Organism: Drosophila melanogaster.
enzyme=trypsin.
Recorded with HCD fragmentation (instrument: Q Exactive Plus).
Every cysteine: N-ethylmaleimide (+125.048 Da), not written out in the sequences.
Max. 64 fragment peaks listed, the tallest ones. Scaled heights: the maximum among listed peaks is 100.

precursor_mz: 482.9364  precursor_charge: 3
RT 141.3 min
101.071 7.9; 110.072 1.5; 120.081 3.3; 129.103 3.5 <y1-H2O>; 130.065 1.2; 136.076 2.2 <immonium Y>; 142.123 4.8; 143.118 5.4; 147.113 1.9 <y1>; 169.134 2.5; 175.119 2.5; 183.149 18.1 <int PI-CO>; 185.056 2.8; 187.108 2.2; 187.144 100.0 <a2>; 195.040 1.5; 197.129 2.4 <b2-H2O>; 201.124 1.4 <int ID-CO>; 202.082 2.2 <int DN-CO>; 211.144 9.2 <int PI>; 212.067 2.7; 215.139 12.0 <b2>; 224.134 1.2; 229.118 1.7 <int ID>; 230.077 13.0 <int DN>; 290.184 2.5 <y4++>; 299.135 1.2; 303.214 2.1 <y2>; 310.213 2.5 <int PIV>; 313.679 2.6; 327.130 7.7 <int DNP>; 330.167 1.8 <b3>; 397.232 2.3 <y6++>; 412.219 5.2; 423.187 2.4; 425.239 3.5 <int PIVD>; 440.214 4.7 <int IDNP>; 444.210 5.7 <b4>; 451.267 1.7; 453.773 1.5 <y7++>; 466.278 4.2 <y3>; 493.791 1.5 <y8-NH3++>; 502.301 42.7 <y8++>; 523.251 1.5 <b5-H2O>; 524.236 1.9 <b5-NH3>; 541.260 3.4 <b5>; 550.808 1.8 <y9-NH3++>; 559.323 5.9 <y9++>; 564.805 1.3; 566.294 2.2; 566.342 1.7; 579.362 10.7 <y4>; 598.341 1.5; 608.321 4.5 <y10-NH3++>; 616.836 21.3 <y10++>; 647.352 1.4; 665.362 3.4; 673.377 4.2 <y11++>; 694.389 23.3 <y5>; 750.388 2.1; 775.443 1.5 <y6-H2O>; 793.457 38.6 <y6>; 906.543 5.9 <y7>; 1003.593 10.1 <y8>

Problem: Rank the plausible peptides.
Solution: TIDNPIVDLYRK (very strong, 99%)

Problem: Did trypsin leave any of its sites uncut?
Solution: 1 left uncut: after R11.

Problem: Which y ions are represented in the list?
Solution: y1, y2, y3, y4, y5, y6, y7, y8, y9, y10 and y11.